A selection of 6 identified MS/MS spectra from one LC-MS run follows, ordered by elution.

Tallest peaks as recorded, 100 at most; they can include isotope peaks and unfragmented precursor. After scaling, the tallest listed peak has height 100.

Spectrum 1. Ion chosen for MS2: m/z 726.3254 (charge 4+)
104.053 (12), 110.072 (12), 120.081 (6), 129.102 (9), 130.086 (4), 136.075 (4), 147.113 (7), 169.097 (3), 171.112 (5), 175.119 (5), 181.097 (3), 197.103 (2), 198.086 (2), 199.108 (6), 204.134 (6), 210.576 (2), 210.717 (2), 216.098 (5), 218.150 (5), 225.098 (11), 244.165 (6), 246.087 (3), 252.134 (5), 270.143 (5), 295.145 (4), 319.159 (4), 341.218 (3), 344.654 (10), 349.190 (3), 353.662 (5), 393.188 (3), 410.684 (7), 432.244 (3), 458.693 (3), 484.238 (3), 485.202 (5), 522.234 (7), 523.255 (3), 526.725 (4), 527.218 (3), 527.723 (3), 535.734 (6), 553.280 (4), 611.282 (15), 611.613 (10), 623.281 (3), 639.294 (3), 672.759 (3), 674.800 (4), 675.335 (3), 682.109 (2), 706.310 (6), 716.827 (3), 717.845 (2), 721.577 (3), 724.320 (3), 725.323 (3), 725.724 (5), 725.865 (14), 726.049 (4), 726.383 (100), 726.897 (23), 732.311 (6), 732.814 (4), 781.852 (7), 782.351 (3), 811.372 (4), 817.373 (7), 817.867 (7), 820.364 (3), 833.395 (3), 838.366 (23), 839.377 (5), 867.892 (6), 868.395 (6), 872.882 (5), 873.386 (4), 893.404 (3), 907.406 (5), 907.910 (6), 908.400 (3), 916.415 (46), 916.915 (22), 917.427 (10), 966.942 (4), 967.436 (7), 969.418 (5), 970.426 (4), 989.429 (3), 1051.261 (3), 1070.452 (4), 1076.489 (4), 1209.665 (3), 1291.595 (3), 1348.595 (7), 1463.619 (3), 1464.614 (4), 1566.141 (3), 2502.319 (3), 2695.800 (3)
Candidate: HSPAETTNMTPTAVDGNTHQEEGFMAK at M+1 [99%]
PTMs: none
Matched intensity: 60%
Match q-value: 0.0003
Neutral mass: 2901.272 Da (M+1 peak)
Peak identities:
imm. M: 104.053
imm. H: 110.072
imm. F: 120.081
y1-H2O: 129.102
y1-NH3: 130.086
y1: 147.113
internal-PA: 169.097
internal-AV: 171.112
internal-TP-H2O: 181.097
a2: 197.103
internal-TN-H2O: 198.086
internal-TP: 199.108
internal-TN: 216.098
y2: 218.150
b2: 225.098
internal-PTA-H2O: 252.134
internal-PTA: 270.143
y3: 349.190
b7-H2O²⁺: 353.662
b4: 393.188
b8-H2O²⁺: 410.684
internal-PTAVD: 484.238
b9²⁺: 485.202
b5: 522.234
b10-H2O²⁺: 526.725
b10-NH3²⁺: 527.218
b10-NH3²⁺ isotope: 527.723
b10²⁺: 535.734
y5: 553.280
y17³⁺: 611.282
y17³⁺ isotope: 611.613
b6: 623.281
y12²⁺: 674.800
b7-H2O: 706.310
parent-H2O⁴⁺: 721.577
b7: 724.320
b7 isotope: 725.323
y13²⁺: 732.311
y13²⁺ isotope: 732.814
y14²⁺: 781.852
y14²⁺ isotope: 782.351
y7: 811.372
y15²⁺: 817.373
b8-H2O: 820.364
b8: 838.366
b8 isotope: 839.377
y16²⁺: 867.892
y16²⁺ isotope: 868.395
y17-H2O²⁺: 907.406
y17-NH3²⁺: 907.910
y17²⁺: 916.415
y17²⁺ isotope: 916.915
y18²⁺: 966.942
y18²⁺ isotope: 967.436
b9: 969.418
b9 isotope: 970.426
b10: 1070.452
y9: 1076.489
y11: 1291.595
y12: 1348.595
y13: 1463.619
y13 isotope: 1464.614

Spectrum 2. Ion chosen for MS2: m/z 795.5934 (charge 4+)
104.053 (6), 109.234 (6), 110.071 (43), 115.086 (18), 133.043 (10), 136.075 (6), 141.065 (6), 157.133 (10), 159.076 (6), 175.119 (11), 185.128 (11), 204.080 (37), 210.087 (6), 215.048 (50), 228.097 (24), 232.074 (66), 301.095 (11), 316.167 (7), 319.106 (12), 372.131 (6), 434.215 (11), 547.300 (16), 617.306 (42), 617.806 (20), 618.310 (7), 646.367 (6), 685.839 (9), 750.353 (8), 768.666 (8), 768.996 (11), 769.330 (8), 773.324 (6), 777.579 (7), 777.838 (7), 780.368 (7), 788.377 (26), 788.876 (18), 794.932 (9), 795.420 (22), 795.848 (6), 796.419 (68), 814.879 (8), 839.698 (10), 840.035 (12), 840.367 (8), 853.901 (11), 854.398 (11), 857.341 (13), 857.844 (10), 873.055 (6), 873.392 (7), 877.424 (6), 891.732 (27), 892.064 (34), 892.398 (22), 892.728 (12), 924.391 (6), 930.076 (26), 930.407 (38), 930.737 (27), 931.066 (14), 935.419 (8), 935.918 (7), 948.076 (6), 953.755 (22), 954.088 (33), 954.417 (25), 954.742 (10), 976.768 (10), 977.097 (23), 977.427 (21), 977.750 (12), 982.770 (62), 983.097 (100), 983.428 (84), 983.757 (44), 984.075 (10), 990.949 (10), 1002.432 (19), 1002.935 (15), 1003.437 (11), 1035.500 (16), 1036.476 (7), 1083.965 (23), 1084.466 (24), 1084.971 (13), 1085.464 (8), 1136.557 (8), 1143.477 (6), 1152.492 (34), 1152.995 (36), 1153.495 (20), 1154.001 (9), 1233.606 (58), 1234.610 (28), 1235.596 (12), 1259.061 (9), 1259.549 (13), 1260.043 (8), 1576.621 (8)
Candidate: AC(+57.02)SADGVNVHYMEDEEHPTGTC(+57.02)AVLVC(+57.02)R at M+2 [98%]
PTMs: carbamidomethylation on C2, carbamidomethylation on C22 and carbamidomethylation on C27
Matched intensity: 72%
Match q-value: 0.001
Neutral mass: 3178.344 Da (M+2 peak)
Peak identities:
imm. M: 104.053
imm. H: 110.071
imm. C(cam): 133.043
imm. Y: 136.075
internal-SA-H2O: 141.065
internal-SA: 159.076
y1: 175.119
a2: 204.080
b2: 232.074
b3-H2O: 301.095
b3: 319.106
b4-H2O: 372.131
y3: 434.215
y4: 547.300
y11²⁺: 617.306
y11²⁺ isotope: 617.806
y11²⁺ 2nd isotope: 618.310
y5: 646.367
y12²⁺: 685.839
y13²⁺: 750.353
y19³⁺: 768.666
y19³⁺ isotope: 768.996
y19³⁺ 2nd isotope: 769.330
y14²⁺: 814.879
y21³⁺: 839.698
y21³⁺ isotope: 840.035
y21³⁺ 2nd isotope: 840.367
b9-NH3: 857.341
y7: 877.424
y23³⁺: 891.732
y23³⁺ isotope: 892.064
y23³⁺ 2nd isotope: 892.398
y23³⁺ 3rd isotope: 892.728
y24³⁺: 930.076
y24³⁺ isotope: 930.407
y24³⁺ 2nd isotope: 930.737
y24³⁺ 3rd isotope: 931.066
y25³⁺: 953.755
y25³⁺ isotope: 954.088
y25³⁺ 2nd isotope: 954.417
y26³⁺: 982.770
y26³⁺ isotope: 983.097
y26³⁺ 2nd isotope: 983.428
y26³⁺ 3rd isotope: 983.757
y17²⁺: 1002.432
y17²⁺ isotope: 1002.935
y17²⁺ 2nd isotope: 1003.437
y9: 1035.500
y18²⁺: 1083.965
y18²⁺ isotope: 1084.466
y18²⁺ 2nd isotope: 1084.971
y18²⁺ 3rd isotope: 1085.464
y10: 1136.557
y19-H2O²⁺: 1143.477
y19²⁺: 1152.492
y19²⁺ isotope: 1152.995
y19²⁺ 2nd isotope: 1153.495
y19²⁺ 3rd isotope: 1154.001
y11: 1233.606
y11 isotope: 1234.610
y21²⁺: 1259.061

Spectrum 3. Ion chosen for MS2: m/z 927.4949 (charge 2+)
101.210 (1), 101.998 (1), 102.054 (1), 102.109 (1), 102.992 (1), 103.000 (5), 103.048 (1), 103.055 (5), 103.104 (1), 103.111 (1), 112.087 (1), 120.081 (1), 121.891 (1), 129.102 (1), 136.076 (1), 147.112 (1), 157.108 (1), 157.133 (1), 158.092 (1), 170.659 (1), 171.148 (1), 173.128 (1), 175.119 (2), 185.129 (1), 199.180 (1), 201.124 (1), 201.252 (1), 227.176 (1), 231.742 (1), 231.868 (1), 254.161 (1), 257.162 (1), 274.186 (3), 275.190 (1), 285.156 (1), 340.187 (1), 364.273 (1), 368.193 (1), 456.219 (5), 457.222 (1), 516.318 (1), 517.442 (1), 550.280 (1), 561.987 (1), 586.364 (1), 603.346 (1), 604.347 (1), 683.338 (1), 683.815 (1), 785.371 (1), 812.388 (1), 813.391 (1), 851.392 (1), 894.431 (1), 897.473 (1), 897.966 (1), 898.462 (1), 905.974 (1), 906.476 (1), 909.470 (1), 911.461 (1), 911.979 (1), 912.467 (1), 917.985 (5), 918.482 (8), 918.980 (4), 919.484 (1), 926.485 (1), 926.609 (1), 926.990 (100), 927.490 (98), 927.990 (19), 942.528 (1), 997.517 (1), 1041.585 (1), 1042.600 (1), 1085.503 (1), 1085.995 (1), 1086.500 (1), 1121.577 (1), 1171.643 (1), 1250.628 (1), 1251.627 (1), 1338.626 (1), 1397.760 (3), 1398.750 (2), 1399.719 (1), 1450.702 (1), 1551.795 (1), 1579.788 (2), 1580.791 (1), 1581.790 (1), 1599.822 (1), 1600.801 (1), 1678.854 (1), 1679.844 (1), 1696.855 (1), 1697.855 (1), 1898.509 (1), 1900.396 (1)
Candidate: RPSDGAVEVPLESIEVR at M+1 [99%]
PTMs: none
Matched intensity: 89%
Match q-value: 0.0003
Neutral mass: 1852.975 Da (M+1 peak)
Peak identities:
imm. E: 102.054
imm. R-NH3: 112.087
y1-H2O: 157.108
y1-NH3: 158.092
internal-SI-CO: 173.128
y1: 175.119
internal-SI: 201.124
b2: 254.161
y2-NH3: 257.162
y2: 274.186
y2 isotope: 275.190
internal-PLE: 340.187
b4: 456.219
b4 isotope: 457.222
y4: 516.318
y5: 603.346
y5 isotope: 604.347
b7: 683.338
b8: 812.388
b8 isotope: 813.391
b9-NH3: 894.431
b9: 911.461
b9 isotope: 912.467
parent-H2O²⁺: 917.985
parent-NH3²⁺: 918.482
parent-NH3²⁺ isotope: 918.980
parent-NH3²⁺ 2nd isotope: 919.484
parent²⁺: 926.990
parent²⁺ isotope: 927.490
parent²⁺ 2nd isotope: 927.990
y8: 942.528
y9: 1041.585
b11: 1121.577
b12: 1250.628
b12 isotope: 1251.627
y13: 1397.760
a15: 1551.795
b15: 1579.788
b15 isotope: 1580.791
b15 2nd isotope: 1581.790
y15: 1599.822
b16: 1678.854
y16-NH3: 1679.844
y16: 1696.855
y16 isotope: 1697.855

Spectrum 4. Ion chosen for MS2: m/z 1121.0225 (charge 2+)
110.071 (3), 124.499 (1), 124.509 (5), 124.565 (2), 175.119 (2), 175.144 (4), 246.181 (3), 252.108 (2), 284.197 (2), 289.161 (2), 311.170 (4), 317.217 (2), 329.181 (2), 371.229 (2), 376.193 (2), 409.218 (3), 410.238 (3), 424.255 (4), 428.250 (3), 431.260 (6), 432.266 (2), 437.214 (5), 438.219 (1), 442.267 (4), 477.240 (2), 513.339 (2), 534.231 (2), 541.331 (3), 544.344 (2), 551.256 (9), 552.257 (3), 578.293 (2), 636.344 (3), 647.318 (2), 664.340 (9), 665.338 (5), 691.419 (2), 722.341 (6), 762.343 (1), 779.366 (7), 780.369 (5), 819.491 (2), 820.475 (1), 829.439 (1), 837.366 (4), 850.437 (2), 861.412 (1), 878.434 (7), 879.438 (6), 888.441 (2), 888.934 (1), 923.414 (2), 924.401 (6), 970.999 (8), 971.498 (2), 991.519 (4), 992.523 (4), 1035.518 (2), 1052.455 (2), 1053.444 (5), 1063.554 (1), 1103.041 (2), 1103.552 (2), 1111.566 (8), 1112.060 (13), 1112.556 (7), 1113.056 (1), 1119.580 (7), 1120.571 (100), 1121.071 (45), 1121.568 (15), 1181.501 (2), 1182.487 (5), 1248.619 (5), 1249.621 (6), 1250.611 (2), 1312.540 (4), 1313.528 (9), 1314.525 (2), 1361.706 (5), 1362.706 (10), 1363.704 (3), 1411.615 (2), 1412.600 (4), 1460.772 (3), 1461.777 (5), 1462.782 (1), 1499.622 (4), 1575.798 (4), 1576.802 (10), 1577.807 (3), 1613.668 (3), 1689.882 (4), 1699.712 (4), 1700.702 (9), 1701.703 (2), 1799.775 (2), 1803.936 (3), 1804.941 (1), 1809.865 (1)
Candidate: GLISAVSNSVMEESN(+0.98)GSTTSGGR [99%]
PTMs: deamidation on N15
Matched intensity: 18%
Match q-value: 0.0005
Neutral mass: 2240.030 Da
Peak identities:
y1: 175.119
b3: 284.197
y3: 289.161
b4: 371.229
y4: 376.193
b5-H2O: 424.255
b5: 442.267
y5: 477.240
a6: 513.339
b6: 541.331
y6: 578.293
y7-H2O: 647.318
y8: 722.341
b9: 829.439
y9: 837.366
y10: 924.401
y11: 1053.444
y12: 1182.487
y13: 1313.528
y13 isotope: 1314.525
y14: 1412.600
y15: 1499.622
y16: 1613.668
y17: 1700.702
y17 isotope: 1701.703
y18: 1799.775

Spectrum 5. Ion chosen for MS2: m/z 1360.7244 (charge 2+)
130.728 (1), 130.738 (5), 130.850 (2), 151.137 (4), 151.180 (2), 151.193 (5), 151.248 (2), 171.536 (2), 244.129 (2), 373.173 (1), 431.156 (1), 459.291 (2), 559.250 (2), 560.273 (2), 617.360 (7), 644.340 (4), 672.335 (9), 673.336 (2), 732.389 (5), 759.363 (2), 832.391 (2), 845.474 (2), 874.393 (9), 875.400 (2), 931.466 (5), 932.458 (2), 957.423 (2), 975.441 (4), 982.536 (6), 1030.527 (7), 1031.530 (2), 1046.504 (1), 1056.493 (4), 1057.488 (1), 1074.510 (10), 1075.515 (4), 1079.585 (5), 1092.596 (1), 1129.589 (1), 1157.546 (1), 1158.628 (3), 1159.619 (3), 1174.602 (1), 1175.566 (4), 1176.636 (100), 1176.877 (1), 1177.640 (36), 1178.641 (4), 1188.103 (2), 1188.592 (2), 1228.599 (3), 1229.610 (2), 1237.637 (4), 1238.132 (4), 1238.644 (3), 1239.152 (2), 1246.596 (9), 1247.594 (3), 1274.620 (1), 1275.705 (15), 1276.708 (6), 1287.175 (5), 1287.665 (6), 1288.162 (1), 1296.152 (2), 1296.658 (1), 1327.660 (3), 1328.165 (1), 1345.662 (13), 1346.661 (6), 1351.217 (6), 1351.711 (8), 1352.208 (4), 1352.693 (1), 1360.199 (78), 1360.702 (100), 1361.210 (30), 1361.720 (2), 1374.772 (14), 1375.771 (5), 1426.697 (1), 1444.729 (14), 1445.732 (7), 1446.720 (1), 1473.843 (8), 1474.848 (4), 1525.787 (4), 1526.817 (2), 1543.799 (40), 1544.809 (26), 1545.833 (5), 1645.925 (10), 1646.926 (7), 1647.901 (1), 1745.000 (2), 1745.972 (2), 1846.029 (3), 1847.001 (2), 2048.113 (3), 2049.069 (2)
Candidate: KDEWISDTVTAVVVPPHIDSANVVK at M+1 [99%]
PTMs: none
Matched intensity: 61%
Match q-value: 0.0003
Neutral mass: 2719.434 Da (M+1 peak)
Peak identities:
b2: 244.129
b3: 373.173
internal-DEW: 431.156
y4: 459.291
b4: 559.250
y6: 617.360
a5: 644.340
b5: 672.335
b5 isotope: 673.336
y7: 732.389
b6: 759.363
y8: 845.474
b7: 874.393
b7 isotope: 875.400
b8-H2O: 957.423
b8: 975.441
y9: 982.536
b9-H2O: 1056.493
b9-H2O isotope: 1057.488
b9: 1074.510
b9 isotope: 1075.515
y10: 1079.585
b10-H2O: 1157.546
y11-H2O: 1158.628
b10: 1175.566
y11: 1176.636
y11 isotope: 1177.640
y11 2nd isotope: 1178.641
b22²⁺: 1188.103
b23²⁺: 1237.637
b23²⁺ isotope: 1238.132
b23²⁺ 2nd isotope: 1238.644
b23²⁺ 3rd isotope: 1239.152
b11: 1246.596
b11 isotope: 1247.594
y12: 1275.705
y12 isotope: 1276.708
b24²⁺: 1287.175
b12-H2O: 1327.660
b12: 1345.662
b12 isotope: 1346.661
parent-H2O²⁺: 1351.217
parent-H2O²⁺ isotope: 1351.711
parent-H2O²⁺ 2nd isotope: 1352.208
y13: 1374.772
y13 isotope: 1375.771
b13: 1444.729
b13 isotope: 1445.732
y14: 1473.843
y14 isotope: 1474.848
b14-H2O: 1525.787
b14: 1543.799
b14 isotope: 1544.809
y16: 1645.925
y16 isotope: 1646.926
y17: 1745.000
y18: 1846.029
y20: 2048.113

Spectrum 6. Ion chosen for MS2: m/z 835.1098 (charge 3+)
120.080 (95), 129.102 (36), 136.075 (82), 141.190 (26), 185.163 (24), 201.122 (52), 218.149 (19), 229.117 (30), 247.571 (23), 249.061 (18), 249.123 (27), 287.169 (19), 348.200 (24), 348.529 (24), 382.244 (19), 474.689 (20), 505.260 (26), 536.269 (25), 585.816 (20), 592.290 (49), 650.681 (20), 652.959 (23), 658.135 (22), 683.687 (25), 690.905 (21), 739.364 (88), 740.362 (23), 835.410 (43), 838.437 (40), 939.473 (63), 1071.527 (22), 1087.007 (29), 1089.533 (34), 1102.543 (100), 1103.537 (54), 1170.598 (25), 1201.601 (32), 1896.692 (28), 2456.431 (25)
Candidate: GSGLGAEIVGTFVLVYTVFSATDAK at M+1 [90%]
PTMs: none
Matched intensity: 63%
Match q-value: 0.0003
Neutral mass: 2502.308 Da (M+1 peak)
Peak identities:
imm. F: 120.080
y1-H2O: 129.102
imm. Y: 136.075
y2-NH3: 201.122
y2: 218.149
internal-TF: 249.123
y5: 505.260
y6: 592.290
y7: 739.364
y7 isotope: 740.362
y8: 838.437
y9: 939.473
b12-H2O: 1071.527
b12: 1089.533
y10: 1102.543
y10 isotope: 1103.537
b13-H2O: 1170.598
y11: 1201.601

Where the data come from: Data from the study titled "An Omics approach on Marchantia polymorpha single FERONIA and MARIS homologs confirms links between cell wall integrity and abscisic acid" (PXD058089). The sample under study is from Marchantia polymorpha. The sample: run type: fraction series; material: thallus with rhizoids; pooled conditions: Tak-1, Tak-2, Mpfer-1, Mpmri-1; extract: strong cation exchange fractionation; fraction: SCX fraction 8. Proteins were digested with trypsin. Note that the data were acquired on Q Exactive Plus with HCD fragmentation.